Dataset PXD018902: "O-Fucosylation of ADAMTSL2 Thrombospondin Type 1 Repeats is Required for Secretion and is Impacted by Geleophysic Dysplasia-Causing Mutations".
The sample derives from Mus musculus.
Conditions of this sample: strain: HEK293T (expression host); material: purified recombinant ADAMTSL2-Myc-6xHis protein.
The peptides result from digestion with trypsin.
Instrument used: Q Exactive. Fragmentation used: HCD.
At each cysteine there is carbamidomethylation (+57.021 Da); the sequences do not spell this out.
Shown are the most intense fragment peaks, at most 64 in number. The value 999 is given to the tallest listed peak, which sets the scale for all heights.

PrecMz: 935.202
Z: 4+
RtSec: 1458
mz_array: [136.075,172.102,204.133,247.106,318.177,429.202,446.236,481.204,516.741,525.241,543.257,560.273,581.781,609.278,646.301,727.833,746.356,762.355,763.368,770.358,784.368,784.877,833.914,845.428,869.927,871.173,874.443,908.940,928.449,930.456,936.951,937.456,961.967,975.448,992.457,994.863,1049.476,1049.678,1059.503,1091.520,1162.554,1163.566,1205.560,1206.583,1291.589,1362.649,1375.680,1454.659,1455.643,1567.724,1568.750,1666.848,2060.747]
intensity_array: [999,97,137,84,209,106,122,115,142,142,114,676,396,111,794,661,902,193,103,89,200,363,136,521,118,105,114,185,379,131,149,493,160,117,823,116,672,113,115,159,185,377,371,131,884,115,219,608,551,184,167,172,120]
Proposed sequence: RPMDVYETGIEYIVAQGPTNQGLNVM[Oxidation]VWNQNGK
Conf.: confident
Modifications: oxidation on M26
Elemental formula: C163H253N45O52S2
Theoretical neutral mass: 3736.7978 Da
Explained intensity: 76%
Protein: ADAMTS-like protein 2 (Adamtsl2, Q7TSK7)
Taxon: Mus musculus
Residues whose order the peaks leave open: R1-Y6, E7-T8, A15-Q16, P18-Q21, G22-L23, V25-M26, G32-K33
What each peak is: 136.075 (imm. Y), 204.133 (y2), 318.177 (y3), 429.202 (y4-NH3), 446.236 (y4), 525.241 (b9++), 543.257 (y5-NH3), 560.273 (y5), 581.781 (b10++), 646.301 (b11++), 727.833 (b12++), 746.356 (y6), 762.355 (b6), 784.368 (b13++), 784.877 (b13++ M+1), 833.914 (b14++), 845.428 (y7), 928.449 (y17-NH3++), 936.951 (y17++), 961.967 (b17++), 975.448 (y8-NH3), 992.457 (b8), 1049.476 (b9), 1091.520 (y9), 1162.554 (b10), 1205.560 (y10), 1291.589 (b11), 1375.680 (y12), 1454.659 (b12), 1567.724 (b13), 1666.848 (b14)